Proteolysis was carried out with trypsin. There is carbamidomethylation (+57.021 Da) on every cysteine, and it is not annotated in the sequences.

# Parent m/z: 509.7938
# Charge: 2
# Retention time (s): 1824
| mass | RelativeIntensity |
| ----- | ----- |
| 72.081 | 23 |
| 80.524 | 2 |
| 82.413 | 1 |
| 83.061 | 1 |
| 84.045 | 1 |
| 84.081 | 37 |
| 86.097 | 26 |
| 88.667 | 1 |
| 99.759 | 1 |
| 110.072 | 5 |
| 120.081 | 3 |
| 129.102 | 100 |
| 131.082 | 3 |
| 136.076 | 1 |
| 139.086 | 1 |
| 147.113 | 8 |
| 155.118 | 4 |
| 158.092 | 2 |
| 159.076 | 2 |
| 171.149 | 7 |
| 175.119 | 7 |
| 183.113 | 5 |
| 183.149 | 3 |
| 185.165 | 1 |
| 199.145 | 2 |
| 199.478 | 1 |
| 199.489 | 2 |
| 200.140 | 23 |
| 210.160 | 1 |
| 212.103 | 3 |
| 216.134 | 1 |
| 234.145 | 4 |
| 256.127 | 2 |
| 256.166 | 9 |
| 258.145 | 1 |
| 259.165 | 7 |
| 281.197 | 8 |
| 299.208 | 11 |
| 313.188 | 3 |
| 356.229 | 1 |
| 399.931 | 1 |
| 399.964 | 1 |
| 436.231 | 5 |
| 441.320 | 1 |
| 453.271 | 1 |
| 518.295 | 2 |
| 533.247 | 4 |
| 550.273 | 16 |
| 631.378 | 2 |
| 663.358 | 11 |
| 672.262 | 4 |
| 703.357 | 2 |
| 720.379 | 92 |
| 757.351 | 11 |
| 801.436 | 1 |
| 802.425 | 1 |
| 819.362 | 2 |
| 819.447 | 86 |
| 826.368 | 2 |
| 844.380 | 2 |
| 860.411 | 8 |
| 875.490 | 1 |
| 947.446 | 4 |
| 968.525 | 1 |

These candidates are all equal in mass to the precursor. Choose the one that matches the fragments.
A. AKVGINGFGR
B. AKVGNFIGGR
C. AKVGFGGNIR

Chosen: A (AKVGINGFGR). Looking at matched b and y ions, we get 9 for A, 7 for B and 7 for C.

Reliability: 0.99
Peak labels: 72.081 = imm(V), 84.081 = imm(K-NH3), 86.097 = imm(L/I), 120.081 = imm(F), 158.092 = y1-NH3, 175.119 = y1, 183.113 = b2-NH3, 200.140 = b2, 281.197 = b3-H2O, 299.208 = b3, 356.229 = b4, 436.231 = y4, 533.247 = y5-NH3, 550.273 = y5, 663.358 = y6, 703.357 = y7-NH3, 720.379 = y7, 802.425 = y8-NH3, 819.447 = y8